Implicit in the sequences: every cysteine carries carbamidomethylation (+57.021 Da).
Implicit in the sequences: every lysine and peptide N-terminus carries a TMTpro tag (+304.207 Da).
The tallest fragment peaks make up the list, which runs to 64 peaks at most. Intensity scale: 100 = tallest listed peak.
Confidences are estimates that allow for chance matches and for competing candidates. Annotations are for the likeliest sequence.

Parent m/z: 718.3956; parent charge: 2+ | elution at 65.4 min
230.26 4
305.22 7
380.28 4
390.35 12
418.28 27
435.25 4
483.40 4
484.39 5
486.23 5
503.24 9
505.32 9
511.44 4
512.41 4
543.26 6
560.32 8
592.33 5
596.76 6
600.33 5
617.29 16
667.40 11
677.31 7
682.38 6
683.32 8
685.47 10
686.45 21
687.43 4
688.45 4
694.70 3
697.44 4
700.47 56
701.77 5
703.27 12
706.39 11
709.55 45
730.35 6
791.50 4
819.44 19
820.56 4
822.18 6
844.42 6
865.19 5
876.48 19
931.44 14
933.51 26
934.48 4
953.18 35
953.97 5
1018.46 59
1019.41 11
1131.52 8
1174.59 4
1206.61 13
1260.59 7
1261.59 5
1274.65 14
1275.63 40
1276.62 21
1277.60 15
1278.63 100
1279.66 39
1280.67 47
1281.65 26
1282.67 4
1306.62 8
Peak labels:
503.24: y_5
560.32: y_6 +G
617.29: y_7 +G
730.35: y_8 +L
844.42: y_9 +N
931.44: y_10 +S
1018.46: y_11 +S
418.28: b_1 +L
505.32: b_2 +S
592.33: b_3 +S
706.39: b_4 +N
819.44: b_5 +L
876.48: b_6 +G
933.51: b_7 +G
1174.59: b_10 +PGS
486.23: y_5-17
543.26: y_6-17
600.33: y_7-17
390.35: a_1
791.50: a_5
709.55: parent-18^2
820.56: b_5 M+1
934.48: b_7 M+1
1019.41: y_11 M+1
Plausible peptides: {"LSSNLGGPGSSR": 0.99}
Molecular formula: C53[13C]7H103N17[15N]2O21 | Theoretical neutral mass: 1434.7751 Da | Bond coverage: 8 of 11

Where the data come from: Sample from Homo sapiens. Conditions of this sample: strain: HEK293; material: streptavidin pulldown of cell lysate; extract: biotinylated proteins (BASU proximity labelling, streptavidin enrichment); mixed conditions: ZIKV sfRNA-BoxB or control RNA motif, Zika virus or mock infection. Enzyme used for proteolysis: trypsin. Fragmentation by CID; spectra measured on Q Exactive HF. The fragment scans are low resolution (about ±0.5 m/z).